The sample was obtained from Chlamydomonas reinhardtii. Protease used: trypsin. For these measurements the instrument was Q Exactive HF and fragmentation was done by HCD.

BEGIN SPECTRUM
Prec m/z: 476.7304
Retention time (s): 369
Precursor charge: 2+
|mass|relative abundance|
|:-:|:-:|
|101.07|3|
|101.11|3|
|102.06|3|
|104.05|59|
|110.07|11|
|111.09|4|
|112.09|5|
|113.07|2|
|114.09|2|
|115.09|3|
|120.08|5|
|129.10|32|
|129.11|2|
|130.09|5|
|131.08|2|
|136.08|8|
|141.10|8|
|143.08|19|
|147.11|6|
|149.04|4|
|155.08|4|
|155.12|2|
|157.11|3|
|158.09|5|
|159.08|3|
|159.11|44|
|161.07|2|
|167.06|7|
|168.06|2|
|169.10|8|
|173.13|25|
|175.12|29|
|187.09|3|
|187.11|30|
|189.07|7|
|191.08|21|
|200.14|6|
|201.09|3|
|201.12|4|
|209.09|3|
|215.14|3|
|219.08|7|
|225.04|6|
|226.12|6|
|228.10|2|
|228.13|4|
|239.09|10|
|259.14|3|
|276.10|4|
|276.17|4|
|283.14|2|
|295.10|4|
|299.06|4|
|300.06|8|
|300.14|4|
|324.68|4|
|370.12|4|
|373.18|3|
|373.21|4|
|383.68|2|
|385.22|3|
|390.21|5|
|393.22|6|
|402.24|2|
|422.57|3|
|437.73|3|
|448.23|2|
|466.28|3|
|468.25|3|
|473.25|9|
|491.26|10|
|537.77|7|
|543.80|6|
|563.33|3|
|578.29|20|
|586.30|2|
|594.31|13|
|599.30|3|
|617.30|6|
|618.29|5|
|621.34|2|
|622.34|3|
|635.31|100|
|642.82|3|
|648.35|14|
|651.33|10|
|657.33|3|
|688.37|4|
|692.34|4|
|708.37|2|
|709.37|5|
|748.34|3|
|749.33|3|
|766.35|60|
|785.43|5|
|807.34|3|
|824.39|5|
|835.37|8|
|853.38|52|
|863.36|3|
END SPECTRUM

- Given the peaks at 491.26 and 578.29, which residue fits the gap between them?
  The observed gap, 87.03, agrees with the residue mass of serine (S), 87.03.

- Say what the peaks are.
  635.31: y6 | 766.35: y7 | 104.05: imm. M | 853.38: y8 | 159.11: a2 | 187.11: b2 | 175.12: y1 | 191.08: int SM-CO | 578.29: y5 | 491.26: y4 | 473.25: y4-H2O | 169.10: b2-H2O | 835.37: y8-H2O | 189.07: int MG | 219.08: int SM | 617.30: y6-H2O | 112.09: imm. R-NH3 | 158.09: y1-NH3 | 390.21: y3 | 618.29: y6-NH3 | 276.10: int SMG | 276.17: y2 | 300.14: b3-H2O | 748.34: y7-H2O | 157.11: y1-H2O | 749.33: y7-NH3 | 259.14: y2-NH3 | 383.68: y7^2+ | 129.11: imm. R | 161.07: int MG-CO

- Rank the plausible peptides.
  VSMGSTNTR [0.99]

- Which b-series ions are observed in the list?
  b2.

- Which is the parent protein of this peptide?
  Calponin-homology (CH) domain-containing protein (CHLRE_17g704300v5, A0A2K3CP55), residues 670 to 678.

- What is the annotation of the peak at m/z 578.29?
  For m/z 578.29, the assignment is y5: the last 5 residues (STNTR), charge 1+.